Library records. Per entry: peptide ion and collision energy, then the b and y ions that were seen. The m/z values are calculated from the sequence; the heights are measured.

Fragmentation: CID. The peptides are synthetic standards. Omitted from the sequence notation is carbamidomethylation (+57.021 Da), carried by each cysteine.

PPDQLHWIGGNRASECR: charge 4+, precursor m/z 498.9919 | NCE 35
168.0784	1	y2^2+
175.1190	3	y1
195.1128	1	b2
260.1257	1	y6^3+
276.1158	1	y4^2+
298.1400	1	y7^3+
310.1397	6	b3
317.1471	1	y8^3+
335.1496	33	y2
336.1543	7	y9^3+
344.6743	22	b6^2+
389.6849	4	y6^2+
435.8754	10	y11^3+
437.7140	73	b7^2+
438.1983	73	b4
446.7063	3	y7^2+
457.9021	6	b12^3+
464.1922	9	y3
475.2171	48	y8^2+
481.5617	36	y12^3+
481.5811	36	b13^3+
494.2560	1	b8^2+
503.7278	28	y9^2+
510.5918	2	b14^3+
519.2564	2	y13^3+
551.2242	26	y4
551.2775	26	b10^2+
551.2824	26	b5
553.6060	10	b15^3+
560.2698	93	y10^2+
561.9426	16	y14^3+
600.2849	16	y15^3+
608.2989	3	b11^2+
622.2614	9	y5
653.3094	100	y11^2+
686.3495	1	b12^2+
688.3413	55	b6
721.8389	20	y12^2+
721.8680	20	b13^2+
765.3840	1	b14^2+
778.3624	8	y6
778.3810	8	y13^2+
829.9053	1	b15^2+
842.4103	5	y14^2+
874.4206	4	b7
892.4054	1	y7
899.9237	2	y15^2+
948.4501	1	y16^2+
949.4268	1	y8
987.5047	1	b8
1006.4483	1	y9
1101.5476	1	b10
1119.5323	1	y10

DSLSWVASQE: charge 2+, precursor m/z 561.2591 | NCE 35
203.0663	2	b2
276.1190	27	y2
316.1503	50	b3
363.1510	30	y3
403.1823	1	b4
434.1881	5	y4
533.2566	15	y5
589.2617	6	b5
688.3301	5	b6
719.3359	2	y6
759.3672	33	b7
806.3679	100	y7
846.3992	42	b8
919.4520	1	y8
974.4578	49	b9
1006.4840	1	y9

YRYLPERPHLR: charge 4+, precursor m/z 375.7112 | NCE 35
142.4255	1	y3^3+
144.6051	1	y2^2+
160.5895	1	b2^2+
175.1190	3	y1
213.1346	1	y3^2+
242.1212	2	b3^2+
261.6610	1	y4^2+
288.2030	4	y2
298.6632	8	b4^2+
302.1752	100	y7^3+
320.1717	7	b2
326.8434	1	b7^3+
339.7115	10	y5^2+
339.8699	10	y8^3+
347.1896	4	b5^2+
359.1943	1	b8^3+
394.2244	1	y9^3+
404.2328	21	y6^2+
404.8806	21	b9^3+
411.7109	1	b6^2+
425.2619	1	y3
442.5753	1	b10^3+
452.7592	4	y7^2+
483.2350	68	b3
489.7614	1	b7^2+
509.3012	2	y8^2+
522.3147	2	y4
538.2878	1	b8^2+
590.8329	1	y9^2+
596.3191	21	b4
606.8173	1	b9^2+
678.4158	1	y5
693.3719	1	b5
807.4584	1	y6
822.4145	1	b6

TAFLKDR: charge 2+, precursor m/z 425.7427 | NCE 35
173.0921	9	b2
175.1190	8	y1
266.1661	1	y4^2+
281.1734	1	b5^2+
290.1459	5	y2
320.1605	13	b3
339.7003	100	y5^2+
375.2189	16	y6^2+
418.2408	23	y3
433.2445	2	b4
531.3250	28	y4
561.3395	1	b5
676.3665	9	b6
678.3933	36	y5
749.4304	1	y6

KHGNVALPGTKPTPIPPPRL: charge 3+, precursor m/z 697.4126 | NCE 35
266.1612	6	b2
288.2030	1	y2
290.1843	10	y5^2+
304.1692	1	b6^2+
323.1826	2	b3
346.7263	1	y6^2+
360.7112	1	b7^2+
385.2558	7	y3
395.2527	15	y7^2+
409.2376	4	b8^2+
437.2256	4	b4
437.7483	2	b9^2+
482.3085	6	y4
488.2722	3	b10^2+
494.3029	11	y9^2+
536.2939	9	b5
552.3196	16	b11^2+
558.3504	7	y10^2+
579.3613	62	y5
600.8460	3	b12^2+
607.3311	7	b6
608.8743	6	y11^2+
637.3850	2	y12^2+
651.3699	11	b13^2+
685.9114	87	y13^2+
692.4454	3	y6
720.4152	46	b7
742.4534	9	y14^2+
756.4383	27	b15^2+
777.9719	28	y15^2+
789.4981	50	y7
804.9647	3	b16^2+
817.4679	3	b8
827.5062	7	y16^2+
853.4910	1	b17^2+
874.4894	4	b9
884.5276	14	y17^2+
890.5458	6	y8
913.0383	100	y18^2+
975.5370	20	b10
980.0680	8	b19^2+
981.5678	47	y19^2+
987.5986	86	y9
1103.6320	17	b11
1115.6935	1	y10
1200.6848	1	b12
1216.7412	1	y11
1273.7627	1	y12
1370.8154	2	y13

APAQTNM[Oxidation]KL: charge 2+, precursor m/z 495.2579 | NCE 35
169.0972	9	b2
240.1343	7	b3
260.1969	8	y2
261.1412	1	y4^2+
311.6651	1	y5^2+
368.1928	13	b4
407.2323	5	y3
411.2129	10	y7^2+
429.7105	29	b8^2+
459.7393	100	y8^2+
469.2405	7	b5
521.2752	9	y4
583.2834	3	b6
622.3229	25	y5
730.3188	16	b7
750.3815	12	y6
821.4186	25	y7
858.4138	6	b8
918.4713	1	y8

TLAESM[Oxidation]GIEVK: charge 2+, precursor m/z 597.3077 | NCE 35
215.1390	18	b2
246.1812	6	y2
273.1683	1	y5^2+
286.1761	8	b3
346.6860	1	y6^2+
375.2238	17	y3
390.2020	1	y7^2+
415.2187	7	b4
454.7233	1	y8^2+
488.3079	2	y4
490.2419	36	y9^2+
502.2508	2	b5
545.3293	12	y5
546.7839	6	y10^2+
649.2861	3	b6
692.3647	8	y6
706.3076	1	b7
779.3968	36	y7
819.3917	15	b8
908.4393	29	y8
948.4343	9	b9
979.4765	100	y9
1047.5027	13	b10
1092.5605	1	y10

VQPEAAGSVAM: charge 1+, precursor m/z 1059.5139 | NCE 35
320.1638	1	y3
325.1870	1	b3
407.1959	1	y4
454.2296	1	b4
464.2173	1	y5
525.2667	3	b5
535.2545	3	y6
596.3038	10	b6
606.2916	6	y7
653.3253	7	b7
735.3342	1	y8
740.3574	18	b8
832.3869	94	y9
839.4258	100	b9
910.4629	59	b10
960.4455	1	y10